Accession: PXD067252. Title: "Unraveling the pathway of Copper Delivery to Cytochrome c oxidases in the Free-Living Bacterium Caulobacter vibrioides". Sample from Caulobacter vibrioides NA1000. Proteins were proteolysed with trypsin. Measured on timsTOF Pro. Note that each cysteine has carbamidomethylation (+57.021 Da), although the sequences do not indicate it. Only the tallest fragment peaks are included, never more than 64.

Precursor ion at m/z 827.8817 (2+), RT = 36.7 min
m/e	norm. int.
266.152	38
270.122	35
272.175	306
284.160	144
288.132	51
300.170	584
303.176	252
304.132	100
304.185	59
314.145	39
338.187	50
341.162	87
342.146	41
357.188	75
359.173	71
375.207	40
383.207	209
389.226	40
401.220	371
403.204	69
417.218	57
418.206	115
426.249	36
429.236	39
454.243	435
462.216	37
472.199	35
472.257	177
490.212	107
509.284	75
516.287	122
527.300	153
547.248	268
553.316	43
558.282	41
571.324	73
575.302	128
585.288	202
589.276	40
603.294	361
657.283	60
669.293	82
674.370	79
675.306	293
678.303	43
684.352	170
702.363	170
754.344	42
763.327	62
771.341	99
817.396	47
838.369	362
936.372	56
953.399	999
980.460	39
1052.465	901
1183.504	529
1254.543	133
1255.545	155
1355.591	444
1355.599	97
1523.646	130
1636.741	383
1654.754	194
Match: LWTAMVDYQEDQR
How sure: 99%
Next best: none found
Elemental formula: C72H107N19O24S
Precursor mass error: +1.9 ppm
Matched intensity: 82%
Bonds covered: 11 of 12
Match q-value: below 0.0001
Protein match: Isoleucine--tRNA ligase (ileS, Q9AAA5)
Protein positions: 667-679
Protein's organism: Caulobacter vibrioides
Measured neutral mass: 1653.749 Da
Residues the ladder does not order: Q12-R13
Annotation:
- 953.40: y7
- 1052.47: y8
- 300.17: b2
- 1183.50: y9
- 1355.59: y11
- 454.24: b4-H2O
- 401.22: b3
- 838.37: y6
- 603.29: b5
- 272.18: a2
- 675.31: y5
- 547.25: y4
- 303.18: y2
- 383.21: b3-H2O
- 585.29: b5-H2O
- 1654.75: prec
- 472.26: b4
- 684.35: b6-H2O
- 702.36: b6
- 1255.55: y10 M+1
- 1254.54: y10
- 1523.65: y12-H2O
- 575.30: a5
- 418.21: y3
- 490.21: int WTAM
- 304.13: int TAM
- 771.34: y12 2+
- 341.16: int WTA-H2O
- 669.29: y11-H2O 2+
- 674.37: a6
- 359.17: int WTA
- 403.20: int TAMV
- 936.37: y7-NH3
- 288.13: int WT
- 817.40: b7
- 678.30: y11 2+
- 980.46: b8
- 270.12: int WT-H2O